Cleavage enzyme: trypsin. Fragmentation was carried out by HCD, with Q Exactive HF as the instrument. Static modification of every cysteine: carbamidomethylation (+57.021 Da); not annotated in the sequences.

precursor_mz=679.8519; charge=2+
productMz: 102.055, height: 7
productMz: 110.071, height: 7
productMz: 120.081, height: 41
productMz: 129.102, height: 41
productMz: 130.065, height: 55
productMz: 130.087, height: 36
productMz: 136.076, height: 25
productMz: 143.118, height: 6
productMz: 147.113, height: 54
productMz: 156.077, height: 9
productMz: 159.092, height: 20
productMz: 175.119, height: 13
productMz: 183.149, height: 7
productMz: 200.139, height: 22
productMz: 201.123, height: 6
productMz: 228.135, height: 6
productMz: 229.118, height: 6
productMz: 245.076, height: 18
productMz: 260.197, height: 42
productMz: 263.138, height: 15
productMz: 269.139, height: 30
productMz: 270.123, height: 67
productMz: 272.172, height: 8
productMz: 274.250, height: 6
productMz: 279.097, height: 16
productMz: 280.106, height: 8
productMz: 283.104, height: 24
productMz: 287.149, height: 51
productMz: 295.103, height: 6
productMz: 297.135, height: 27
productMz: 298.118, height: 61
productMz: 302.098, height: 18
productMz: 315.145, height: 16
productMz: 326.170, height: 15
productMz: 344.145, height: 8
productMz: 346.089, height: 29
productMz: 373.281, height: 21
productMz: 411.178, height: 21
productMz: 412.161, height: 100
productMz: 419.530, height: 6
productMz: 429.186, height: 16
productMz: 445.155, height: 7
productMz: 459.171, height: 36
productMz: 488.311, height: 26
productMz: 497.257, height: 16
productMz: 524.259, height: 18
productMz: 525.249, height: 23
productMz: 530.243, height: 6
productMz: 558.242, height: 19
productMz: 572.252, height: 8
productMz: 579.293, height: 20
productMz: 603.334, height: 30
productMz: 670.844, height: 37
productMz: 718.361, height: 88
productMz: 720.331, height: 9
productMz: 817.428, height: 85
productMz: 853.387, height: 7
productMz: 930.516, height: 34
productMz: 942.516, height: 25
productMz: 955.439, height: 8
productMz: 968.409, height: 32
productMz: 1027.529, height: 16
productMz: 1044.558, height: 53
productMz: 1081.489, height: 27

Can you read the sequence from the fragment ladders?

Precursor m/z 679.8519 at 2+ works out to 1357.689 Da neutral mass.

y series (read from the C-terminus; start 19.018, water plus a proton):
y1 147.113: +128.095 = K
y2 260.197: +113.084 = L/I
y3 373.281: +113.084 = L/I
y4 488.311: +115.030 = D
y5 603.334: +115.023 = D
y6 718.361: +115.027 = D
y7 817.428: +99.067 = V
y8 930.516: +113.088 = L/I
y9 1044.558: +114.042 = N
From: last y ion; to: whole peptide (MH+); difference: 314.14 = possibly Q + W

The b series is read from the N-terminus and starts from a proton (1.007):
b2 315.145: +314.138 = possibly Q + W
b3 429.186: +114.041 = N

Partial sequence: (314.138 Da)NLVDDDLLK. Each L may be isoleucine.

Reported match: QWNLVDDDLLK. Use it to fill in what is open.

314.138 Da is QW, whose residues add up to 314.138.
Calculated mass 1357.688 Da; observed 1357.689 Da.

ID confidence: 0.99
What each peak is: y1 = 147.113, y2 = 260.197, y3 = 373.281, y4 = 488.311, y5 = 603.334, y6 = 718.361, y7 = 817.428, y8 = 930.516, y9 = 1044.558, b2 = 315.145, b3 = 429.186, y1-18 = 129.102, y1-17 = 130.087, y9-17 = 1027.529, b2-18 = 297.135, b2-17 = 298.118, b3-18 = 411.178, b3-17 = 412.161, b4-18 = 524.259, b4-17 = 525.249, b7-18 = 853.387, b8-18 = 968.409, b9-18 = 1081.489, a2 = 287.149, precursor-18^2+ = 670.844, int(NL-28) = 200.139, int(DL-28) = 201.123, int(NL) = 228.135, int(DL) = 229.118, int(DDL) = 344.145, int(DDD) = 346.089, int(VDDD) = 445.155, int(DDDL) = 459.171, Imm-W = 159.092